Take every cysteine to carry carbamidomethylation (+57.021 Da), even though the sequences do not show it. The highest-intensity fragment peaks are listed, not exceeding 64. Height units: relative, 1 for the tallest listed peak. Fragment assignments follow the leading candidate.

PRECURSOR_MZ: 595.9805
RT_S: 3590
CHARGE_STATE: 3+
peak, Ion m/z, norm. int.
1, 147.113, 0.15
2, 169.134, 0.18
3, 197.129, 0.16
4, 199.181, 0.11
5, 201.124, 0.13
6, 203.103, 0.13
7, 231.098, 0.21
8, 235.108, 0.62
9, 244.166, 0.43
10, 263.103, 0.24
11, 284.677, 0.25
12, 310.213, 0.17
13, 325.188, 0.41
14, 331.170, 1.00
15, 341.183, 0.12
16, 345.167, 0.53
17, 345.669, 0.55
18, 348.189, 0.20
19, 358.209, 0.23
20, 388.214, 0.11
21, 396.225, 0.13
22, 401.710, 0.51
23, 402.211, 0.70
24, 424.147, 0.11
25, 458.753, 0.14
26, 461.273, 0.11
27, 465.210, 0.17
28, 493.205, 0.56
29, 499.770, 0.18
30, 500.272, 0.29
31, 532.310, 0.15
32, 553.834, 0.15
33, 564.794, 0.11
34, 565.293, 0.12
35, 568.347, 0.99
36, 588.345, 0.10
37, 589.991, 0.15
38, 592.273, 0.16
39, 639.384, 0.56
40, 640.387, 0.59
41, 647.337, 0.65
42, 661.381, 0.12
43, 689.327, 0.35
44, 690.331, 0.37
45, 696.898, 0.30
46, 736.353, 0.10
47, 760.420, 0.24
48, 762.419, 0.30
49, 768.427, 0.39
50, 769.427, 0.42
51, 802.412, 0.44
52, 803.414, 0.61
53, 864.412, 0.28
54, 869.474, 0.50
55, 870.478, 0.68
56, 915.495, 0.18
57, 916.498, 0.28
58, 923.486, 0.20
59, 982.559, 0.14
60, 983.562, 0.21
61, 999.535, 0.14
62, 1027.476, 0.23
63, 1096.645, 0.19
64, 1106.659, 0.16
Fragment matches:
ion	m/z
y1	147.11
y9	1106.66
y9^2	553.83
y11^2	661.38
y12^2	696.90
y13^2	762.42
b2	263.10
a2	235.11
Best match: DFMATNPEHLEILKK [0.90]
Modifications: none
Molecular formula: C80H128N20O24S
Precursor mass error: +3.7 ppm
Matched intensity: 10%
Backbone bonds with an ion: 5 of 14
Residues whose order the peaks leave open: D1-F2, T5-N6, P7-K14
Apparently also in the isolation window: YSDKELQYIDAISNK (3+, m/z 596.30): y3 348.19, y4 461.27, y5 532.31, y6 647.34, b6 736.35, y7 760.42, b7 864.41, y8 923.49, b8 1027.48

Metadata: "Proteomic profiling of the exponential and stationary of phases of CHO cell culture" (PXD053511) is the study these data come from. Biological source: Cricetulus griseus. Sample details: strain: CHO-K1GS (non-antibody producing); material: cell pellet; medium: CD FortiCHO with 4 mM L-glutamine; treatment: cycloheximide before harvest; dose: 100 µg/ml for 5 min; time: 96 h (exponential phase). Proteolysis was carried out with trypsin. Data were collected with HCD fragmentation on Orbitrap Eclipse.